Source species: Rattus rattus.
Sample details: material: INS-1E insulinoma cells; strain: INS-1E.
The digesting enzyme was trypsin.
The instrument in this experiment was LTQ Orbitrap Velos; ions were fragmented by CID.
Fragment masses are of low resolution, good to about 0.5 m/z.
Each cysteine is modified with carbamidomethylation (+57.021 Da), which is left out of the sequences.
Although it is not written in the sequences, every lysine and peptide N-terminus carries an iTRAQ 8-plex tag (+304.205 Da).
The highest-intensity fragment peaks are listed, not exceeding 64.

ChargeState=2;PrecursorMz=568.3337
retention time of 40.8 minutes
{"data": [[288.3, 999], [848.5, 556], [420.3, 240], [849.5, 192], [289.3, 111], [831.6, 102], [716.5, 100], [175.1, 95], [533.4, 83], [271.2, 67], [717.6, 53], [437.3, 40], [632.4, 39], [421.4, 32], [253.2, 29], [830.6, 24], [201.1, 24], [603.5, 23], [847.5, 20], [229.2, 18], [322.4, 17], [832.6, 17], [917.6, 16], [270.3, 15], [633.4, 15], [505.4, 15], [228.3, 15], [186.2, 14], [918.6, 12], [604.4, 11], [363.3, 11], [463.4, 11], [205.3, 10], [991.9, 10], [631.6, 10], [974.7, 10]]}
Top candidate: DLVTDLR 0.98
PTMs: only the fixed ones; Elemental formula: C42[13C]7H86N13[15N]O16; Calculated mass: 1134.6551 Da; Precursor mass error: -2.0 ppm; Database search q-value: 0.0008; Protein match: heparosan-N-sulfate-glucuronate 5-epimerase (Glce, A6J572); Observed mass: 1134.653 Da; Order not fixed by the main ion series: T4-D5
Assigned peaks:
175.1: y1
288.3: y2
603.5: y5
716.5: y6
420.3: b1
533.4: b2
632.4: b3
848.5: b5
271.2: y2-NH3
830.6: b5-H2O
421.4: b1 isotope
633.4: b3 isotope
717.6: y6 isotope
849.5: b5 isotope